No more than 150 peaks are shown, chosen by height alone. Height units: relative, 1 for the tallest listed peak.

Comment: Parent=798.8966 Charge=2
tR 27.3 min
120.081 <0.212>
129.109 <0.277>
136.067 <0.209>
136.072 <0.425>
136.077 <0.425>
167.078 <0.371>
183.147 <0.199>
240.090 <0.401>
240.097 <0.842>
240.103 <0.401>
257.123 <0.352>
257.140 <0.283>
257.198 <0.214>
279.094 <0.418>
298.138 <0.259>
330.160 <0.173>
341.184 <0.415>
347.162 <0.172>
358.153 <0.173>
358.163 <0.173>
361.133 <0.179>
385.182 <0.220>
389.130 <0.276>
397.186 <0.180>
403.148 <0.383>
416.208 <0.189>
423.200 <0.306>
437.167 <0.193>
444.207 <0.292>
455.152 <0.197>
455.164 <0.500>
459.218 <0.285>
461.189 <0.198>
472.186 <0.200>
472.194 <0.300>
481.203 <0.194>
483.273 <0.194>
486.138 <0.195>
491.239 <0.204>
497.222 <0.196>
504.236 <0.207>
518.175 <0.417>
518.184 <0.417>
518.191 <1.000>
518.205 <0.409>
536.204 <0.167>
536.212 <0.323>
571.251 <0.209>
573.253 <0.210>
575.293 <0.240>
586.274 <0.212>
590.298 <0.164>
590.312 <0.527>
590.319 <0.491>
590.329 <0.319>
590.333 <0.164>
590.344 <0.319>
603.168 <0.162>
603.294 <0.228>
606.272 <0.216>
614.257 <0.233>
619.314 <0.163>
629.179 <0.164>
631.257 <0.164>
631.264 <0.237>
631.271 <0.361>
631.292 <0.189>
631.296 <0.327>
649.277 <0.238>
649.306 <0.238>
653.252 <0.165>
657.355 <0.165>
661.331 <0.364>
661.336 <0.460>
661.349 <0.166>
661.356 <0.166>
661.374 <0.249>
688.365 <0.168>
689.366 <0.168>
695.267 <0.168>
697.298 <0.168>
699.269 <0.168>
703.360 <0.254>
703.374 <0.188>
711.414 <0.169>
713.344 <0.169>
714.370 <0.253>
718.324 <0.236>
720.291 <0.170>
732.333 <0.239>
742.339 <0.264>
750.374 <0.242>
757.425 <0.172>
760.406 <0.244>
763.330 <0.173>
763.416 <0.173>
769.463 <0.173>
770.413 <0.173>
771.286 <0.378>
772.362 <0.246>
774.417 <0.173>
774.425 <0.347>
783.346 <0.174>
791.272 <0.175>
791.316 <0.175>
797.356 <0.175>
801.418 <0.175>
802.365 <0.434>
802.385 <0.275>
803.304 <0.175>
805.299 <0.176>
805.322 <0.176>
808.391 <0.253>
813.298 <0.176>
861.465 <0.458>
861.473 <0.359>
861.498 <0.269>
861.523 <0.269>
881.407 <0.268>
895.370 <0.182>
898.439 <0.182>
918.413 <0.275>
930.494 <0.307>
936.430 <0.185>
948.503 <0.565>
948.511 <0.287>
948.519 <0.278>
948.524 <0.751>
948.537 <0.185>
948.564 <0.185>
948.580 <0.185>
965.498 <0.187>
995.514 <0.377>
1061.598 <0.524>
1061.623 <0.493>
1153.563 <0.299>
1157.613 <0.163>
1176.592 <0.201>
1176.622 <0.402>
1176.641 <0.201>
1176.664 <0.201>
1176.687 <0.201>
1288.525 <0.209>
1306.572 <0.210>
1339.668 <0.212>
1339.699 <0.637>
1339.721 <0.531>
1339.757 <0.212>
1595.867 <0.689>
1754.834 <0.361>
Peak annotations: 590.31 -> y6; 661.34 -> y7; 774.43 -> y8; 861.47 -> y9; 948.50 -> y10; 1061.60 -> y11; 1176.62 -> y12; 1339.67 -> y13; 536.21 -> b4; 649.28 -> b5; 936.43 -> b8; 444.21 -> y5-H2O; 757.43 -> y8-NH3; 930.49 -> y10-H2O; 661.33 -> y13-H2O++; 240.10 -> b2-H2O; 403.15 -> b3-H2O; 518.19 -> b4-H2O; 631.27 -> b5-H2O; 718.32 -> b6-H2O; 805.32 -> b7-H2O; 918.41 -> b8-H2O; 603.29 -> b11-NH3++; 416.21 -> internal AKSE; 136.08 -> Imm-Y
Match: EQYDLSSLAKSEGGL [99%]
Precursor mass error: +6.7 ppm | Share of listed intensity explained: 23% | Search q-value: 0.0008 | Protein match: Cation-independent mannose-6-phosphate receptor (IGF2R, P11717) | Position in protein: 776-790 | Protein's organism: Homo sapiens | Measured neutral mass: 1595.779 Da

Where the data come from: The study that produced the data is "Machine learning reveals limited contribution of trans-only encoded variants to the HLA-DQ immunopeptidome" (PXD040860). Sample organism: Homo sapiens. These are peptides measured without any protease digest. Data acquired on TripleTOF 5600.